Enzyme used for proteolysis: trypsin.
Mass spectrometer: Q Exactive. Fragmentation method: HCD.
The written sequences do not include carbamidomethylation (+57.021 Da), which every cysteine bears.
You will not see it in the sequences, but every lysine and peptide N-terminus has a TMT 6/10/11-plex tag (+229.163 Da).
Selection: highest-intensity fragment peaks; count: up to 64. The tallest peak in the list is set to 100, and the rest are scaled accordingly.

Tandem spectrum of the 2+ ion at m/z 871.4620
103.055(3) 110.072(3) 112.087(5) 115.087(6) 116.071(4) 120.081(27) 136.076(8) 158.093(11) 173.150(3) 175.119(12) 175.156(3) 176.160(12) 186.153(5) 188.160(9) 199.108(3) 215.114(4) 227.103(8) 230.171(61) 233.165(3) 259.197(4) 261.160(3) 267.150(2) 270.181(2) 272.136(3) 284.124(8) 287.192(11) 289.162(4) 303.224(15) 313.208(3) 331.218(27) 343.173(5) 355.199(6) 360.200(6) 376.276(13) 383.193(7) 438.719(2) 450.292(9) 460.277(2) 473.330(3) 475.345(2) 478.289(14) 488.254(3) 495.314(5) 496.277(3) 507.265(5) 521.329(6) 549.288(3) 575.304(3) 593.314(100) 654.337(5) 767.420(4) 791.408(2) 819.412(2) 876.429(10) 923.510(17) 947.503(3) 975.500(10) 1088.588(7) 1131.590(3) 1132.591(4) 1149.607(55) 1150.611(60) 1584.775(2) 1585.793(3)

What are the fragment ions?
593.314 → b3
230.171 → intact tag
1150.611 → y11 13C
1149.607 → y11
120.081 → immonium F
331.218 → b1
923.510 → y9
303.224 → a1
478.289 → b2
175.119 → y1
158.093 → y1-NH3
876.429 → b6
975.500 → b7
450.292 → a2
227.103 → internal PE
284.124 → internal PEG
1088.588 → b8
383.193 → internal PEGV
360.200 → y4
112.087 → immonium R-NH3
343.173 → y4-NH3
654.337 → y6
507.265 → y5
289.162 → y3
767.420 → y7
1132.591 → y11-H2O 13C
215.114 → y2-NH3
199.108 → internal PE-CO
947.503 → a7
272.136 → y3-NH3
575.304 → y11^2+
1131.590 → y11-H2O
261.160 → internal LF
496.277 → internal PEGVL
233.165 → internal LF-CO
270.181 → internal GVL
819.412 → b5
460.277 → b2-H2O

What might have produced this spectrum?
TFDPEGVLFFAGGR - 0.99

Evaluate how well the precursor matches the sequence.
The expected m/z is 871.4592, making the error +3.2 ppm.

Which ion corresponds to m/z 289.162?
Peak at m/z 289.162, assigned y3: the last 3 residues (GGR), charge 1+.